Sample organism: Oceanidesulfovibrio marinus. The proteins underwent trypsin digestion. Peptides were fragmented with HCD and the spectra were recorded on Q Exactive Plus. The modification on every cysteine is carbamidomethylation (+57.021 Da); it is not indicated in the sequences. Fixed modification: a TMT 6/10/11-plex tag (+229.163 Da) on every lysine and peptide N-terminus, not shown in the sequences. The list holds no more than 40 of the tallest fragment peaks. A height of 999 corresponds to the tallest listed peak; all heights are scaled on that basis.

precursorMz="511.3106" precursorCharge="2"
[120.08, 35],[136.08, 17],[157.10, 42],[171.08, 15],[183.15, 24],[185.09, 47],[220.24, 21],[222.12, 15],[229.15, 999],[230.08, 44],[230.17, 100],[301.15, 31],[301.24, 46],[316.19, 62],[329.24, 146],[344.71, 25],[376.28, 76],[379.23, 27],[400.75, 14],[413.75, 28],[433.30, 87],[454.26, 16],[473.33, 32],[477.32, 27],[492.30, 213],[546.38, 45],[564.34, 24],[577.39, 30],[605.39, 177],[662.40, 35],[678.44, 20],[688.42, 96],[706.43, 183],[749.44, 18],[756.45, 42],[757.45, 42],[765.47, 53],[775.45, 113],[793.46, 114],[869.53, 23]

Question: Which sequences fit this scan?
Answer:
* VYLTSPL, fairly high, 95%

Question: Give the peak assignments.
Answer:
229.15,y2
316.19,y3
329.24,b1
492.30,b2
605.39,b3
706.43,b4
793.46,b5
688.42,b4-H2O
775.45,b5-H2O
301.24,a1
577.39,a3
678.44,a4
765.47,a5
157.10,internal SP-CO
185.09,internal SP
136.08,imm. Y
230.17,tag ion

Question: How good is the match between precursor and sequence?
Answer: The expected m/z is 511.3102, making the error +0.8 ppm.

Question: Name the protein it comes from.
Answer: Aconitate hydratase A (E8L03_09675, A0ABX6NHU3), residues 394 to 400; it is shared, with other genes numbering 1.

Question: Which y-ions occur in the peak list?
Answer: y2 and y3.